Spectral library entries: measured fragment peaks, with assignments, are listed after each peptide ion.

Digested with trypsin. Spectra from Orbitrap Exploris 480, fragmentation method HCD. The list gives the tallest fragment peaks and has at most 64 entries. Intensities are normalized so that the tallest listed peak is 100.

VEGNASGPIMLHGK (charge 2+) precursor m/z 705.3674
* 102.056 -> 5 "E immonium",
* 104.393 -> 4,
* 110.072 -> 9 "H immonium",
* 129.103 -> 6 "y1-H2O",
* 172.073 -> 10 "GN internal",
* 195.089 -> 4 "HG internal",
* 201.125 -> 53 "a2",
* 201.147 -> 5,
* 204.136 -> 24 "y2",
* 229.120 -> 56 "b2",
* 243.111 -> 10 "GNA internal",
* 283.106 -> 13 "EGN-H2O internal",
* 286.142 -> 11 "b3",
* 301.117 -> 12 "EGN internal",
* 323.185 -> 4 "y3-H2O",
* 341.195 -> 54 "y3",
* 354.145 -> 11,
* 355.166 -> 6,
* 372.155 -> 11 "EGNA internal",
* 383.159 -> 6 "b4-NH3",
* 400.184 -> 15 "b4",
* 426.201 -> 12,
* 426.744 -> 5 "y8 2+",
* 443.227 -> 9 "a5",
* 454.202 -> 7,
* 454.281 -> 24 "y4",
* 470.260 -> 6 "y9 2+",
* 471.222 -> 12 "b5",
* 505.778 -> 9 "y10 2+",
* 523.224 -> 4,
* 540.247 -> 4 "b6-H2O",
* 574.288 -> 5,
* 582.800 -> 8 "y12-NH3 2+",
* 585.322 -> 26 "y5",
* 591.310 -> 18 "y12 2+",
* 592.332 -> 5 "PIMLH internal",
* 646.829 -> 9 "y13-H2O 2+",
* 647.325 -> 10 "y13-NH3 2+",
* 647.818 -> 7,
* 649.358 -> 9,
* 655.833 -> 13 "y13 2+",
* 687.350 -> 6,
* 687.851 -> 10,
* 696.355 -> 4,
* 696.851 -> 8 "p-NH3 2+",
* 708.387 -> 5,
* 736.389 -> 6,
* 795.458 -> 40 "y7",
* 807.414 -> 6,
* 825.416 -> 4 "b9",
* 834.468 -> 5,
* 852.482 -> 79 "y8",
* 921.493 -> 5,
* 939.513 -> 100 "y9",
* 978.492 -> 9,
* 992.568 -> 5,
* 1010.555 -> 39 "y10",
* 1124.605 -> 8 "y11",
* 1125.575 -> 5,
* 1164.592 -> 15 "y12-NH3",
* 1181.618 -> 63 "y12",
* 1206.603 -> 7 "b12",
* 1293.651 -> 5,
* 1310.661 -> 8 "y13"
Reliability: high, 99%

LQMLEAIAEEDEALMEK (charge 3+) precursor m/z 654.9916
* 102.056 -> 83 "E immonium",
* 120.082 -> 45,
* 129.102 -> 29 "y1-H2O",
* 142.998 -> 27,
* 173.093 -> 34 "EA-CO internal",
* 201.088 -> 45 "EA internal",
* 242.152 -> 43 "b2",
* 276.157 -> 26 "y2",
* 373.197 -> 26 "b3",
* 389.975 -> 23,
* 407.198 -> 77 "y3",
* 520.279 -> 39 "y4",
* 573.276 -> 31,
* 591.321 -> 49 "y5",
* 686.357 -> 63 "b6",
* 720.370 -> 49 "y6",
* 755.410 -> 29,
* 757.396 -> 37,
* 799.440 -> 34 "b7",
* 835.388 -> 100 "y7",
* 964.431 -> 75 "y8",
* 1093.477 -> 39 "y9",
* 1164.511 -> 39 "y10"
Reliability: high, 99%

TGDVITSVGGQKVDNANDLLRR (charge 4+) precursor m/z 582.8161
* 102.503 -> 3,
* 129.103 -> 8,
* 131.082 -> 23 "a2",
* 143.119 -> 3,
* 159.077 -> 37 "b2",
* 159.113 -> 9 "SV-CO internal",
* 161.093 -> 5 "TS-CO internal",
* 175.120 -> 9 "y1",
* 185.165 -> 13 "VI-CO internal",
* 187.109 -> 22 "SV internal",
* 187.144 -> 13 "IT-CO internal",
* 189.087 -> 7 "TS internal",
* 197.129 -> 3 "IT-H2O internal",
* 202.121 -> 5,
* 213.161 -> 5 "VI internal",
* 215.104 -> 11 "DV internal",
* 215.140 -> 12 "IT internal",
* 256.094 -> 8 "b3-H2O",
* 270.146 -> 5,
* 272.126 -> 12 "GDV internal",
* 274.105 -> 99 "b3",
* 279.199 -> 9 "y4 2+",
* 284.163 -> 10,
* 327.167 -> 3,
* 345.179 -> 27 "a4",
* 355.164 -> 3 "b4-H2O",
* 373.173 -> 20 "b4",
* 458.267 -> 4,
* 486.272 -> 20 "y8 2+",
* 500.281 -> 4 "y13 3+",
* 519.284 -> 24 "y14 3+",
* 543.790 -> 7 "y9 2+",
* 552.307 -> 22 "y15 3+",
* 557.390 -> 8 "y4",
* 575.313 -> 4,
* 575.648 -> 5,
* 578.569 -> 4,
* 585.305 -> 3,
* 593.325 -> 14 "y10 2+",
* 609.000 -> 9,
* 609.662 -> 8,
* 615.001 -> 90 "y17 3+",
* 646.689 -> 5,
* 652.696 -> 53 "y18 3+",
* 657.374 -> 15 "y11 2+",
* 685.721 -> 5 "y19 3+",
* 686.055 -> 9 "y19 3+ isotope",
* 721.404 -> 4 "y12 2+",
* 721.903 -> 5 "y12 2+ isotope",
* 724.069 -> 6 "y20 3+",
* 743.066 -> 8 "y21 3+",
* 749.910 -> 21 "y13 2+",
* 769.911 -> 11 "y14-NH3 2+",
* 770.403 -> 6,
* 774.396 -> 3,
* 778.423 -> 100 "y14 2+",
* 827.958 -> 35 "y15 2+",
* 862.963 -> 5 "y16-NH3 2+",
* 871.476 -> 62 "y16 2+",
* 913.505 -> 6,
* 913.988 -> 8,
* 921.999 -> 79 "y17 2+",
* 971.551 -> 8 "y8",
* 978.542 -> 14 "y18 2+"
Reliability: high, 99%